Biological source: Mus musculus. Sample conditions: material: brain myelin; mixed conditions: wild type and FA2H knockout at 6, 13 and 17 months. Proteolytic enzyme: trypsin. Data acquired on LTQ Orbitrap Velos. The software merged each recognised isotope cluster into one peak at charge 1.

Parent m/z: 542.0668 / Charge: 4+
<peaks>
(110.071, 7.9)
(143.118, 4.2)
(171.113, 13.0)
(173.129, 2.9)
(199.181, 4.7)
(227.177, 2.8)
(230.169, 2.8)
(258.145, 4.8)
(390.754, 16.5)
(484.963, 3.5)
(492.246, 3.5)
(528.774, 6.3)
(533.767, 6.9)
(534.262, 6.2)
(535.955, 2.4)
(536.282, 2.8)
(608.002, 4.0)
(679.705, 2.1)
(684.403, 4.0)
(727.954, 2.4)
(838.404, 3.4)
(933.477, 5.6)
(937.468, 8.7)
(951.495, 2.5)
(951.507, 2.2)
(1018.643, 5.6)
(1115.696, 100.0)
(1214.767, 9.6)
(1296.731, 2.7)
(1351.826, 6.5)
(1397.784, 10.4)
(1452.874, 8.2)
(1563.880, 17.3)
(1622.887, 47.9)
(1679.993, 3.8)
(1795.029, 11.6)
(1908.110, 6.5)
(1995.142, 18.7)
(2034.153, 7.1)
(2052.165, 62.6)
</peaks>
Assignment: IGSLDNITHVPGGGNK(+229.16)K(+229.16)
Assignment confidence: 0.99
Other candidates: nothing close
Elemental formula: C89[13C]8H163N25[15N]2O28
Calculated monoisotopic mass: 2164.2370 Da
Error: +0.5 ppm
Matched intensity: 64%
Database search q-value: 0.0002
Organism: Mus musculus
Order not fixed by the main ion series: N6-I7, G12-K17
Fragment matches: 110.071 -> imm. H; 143.118 -> a2; 171.113 -> b2; 230.169 -> cleaved tag; 258.145 -> b3; 484.963 -> y10^3; 933.477 -> b9-H2O; 951.495 -> b9; 1018.643 -> y6; 1115.696 -> y7; 1214.767 -> y8; 1351.826 -> y9; 1452.874 -> y10; 1679.993 -> y12; 1795.029 -> y13; 1908.110 -> y14; 1995.142 -> y15; 2034.153 -> y16-H2O; 2052.165 -> y16